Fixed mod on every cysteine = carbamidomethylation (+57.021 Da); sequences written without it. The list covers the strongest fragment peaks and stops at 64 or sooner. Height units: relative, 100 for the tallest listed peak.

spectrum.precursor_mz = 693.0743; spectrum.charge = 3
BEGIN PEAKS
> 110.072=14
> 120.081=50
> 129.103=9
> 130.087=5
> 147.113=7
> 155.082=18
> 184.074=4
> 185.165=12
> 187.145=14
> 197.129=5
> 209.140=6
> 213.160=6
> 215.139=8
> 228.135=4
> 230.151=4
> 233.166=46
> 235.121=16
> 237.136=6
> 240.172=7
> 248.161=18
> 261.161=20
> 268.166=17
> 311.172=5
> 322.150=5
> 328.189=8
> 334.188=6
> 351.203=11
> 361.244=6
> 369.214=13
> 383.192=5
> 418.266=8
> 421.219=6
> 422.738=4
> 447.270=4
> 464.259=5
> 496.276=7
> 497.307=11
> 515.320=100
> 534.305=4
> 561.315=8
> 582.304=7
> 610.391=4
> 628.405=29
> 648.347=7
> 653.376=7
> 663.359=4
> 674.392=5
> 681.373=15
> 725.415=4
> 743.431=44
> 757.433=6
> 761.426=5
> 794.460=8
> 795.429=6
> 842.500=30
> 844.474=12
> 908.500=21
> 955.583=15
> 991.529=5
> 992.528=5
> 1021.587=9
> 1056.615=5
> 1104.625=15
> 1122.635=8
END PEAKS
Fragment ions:
110.072 H immonium
120.081 F immonium
129.103 y(1)-H2O
130.087 y(1)-NH3
147.113 y(1)
155.082 internal PG
185.165 internal VL-CO
187.145 internal LT-CO
197.129 internal LT-H2O
209.140 internal HV-CO
213.160 internal VL
215.139 internal LT
228.135 internal LN
230.151 y(2)-H2O
233.166 a(2)
235.121 internal PH
237.136 internal HV
248.161 y(2)
261.161 b(2)
268.166 internal LPG
322.150 internal SPH
328.189 internal LVD
334.188 internal PHV
361.244 y(3)
369.214 internal PGLT
383.192 internal DLPG
418.266 y(4)
421.219 internal SPHV
447.270 internal PHVL
464.259 internal HVLN
497.307 y(5)-H2O
515.320 y(5)
561.315 internal PHVLN
582.304 b(5)
610.391 y(6)-H2O
628.405 y(6)
653.376 a(6)
663.359 b(6)-H2O
681.373 b(6)
725.415 b(13)++
743.431 y(7)
794.460 b(7)
842.500 y(8)
908.500 b(8)
955.583 y(9)
1021.587 b(9)
1104.625 b(10)-H2O
1122.635 b(10)
Proposed sequence: IFSPHVLNLTLVDLPGLTK
Chance of being right: 0.99
Modified residues: none; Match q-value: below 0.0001; From protein: dynamin GTPase (NCU09808, Q7SDJ3); Location: 144-162; Residues whose order the peaks leave open: I1-F2, S3-H5

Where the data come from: Organism of origin: Neurospora crassa. Sample conditions: strain: FGSC 2489; genotype: wild type; medium: Vogel's salts, pre-grown on 2% sucrose; treatment: D-xylose; dose: 2 mM; time: 2 minute. Protease used: trypsin. The mass spectrometer used for acquisition was Q Exactive.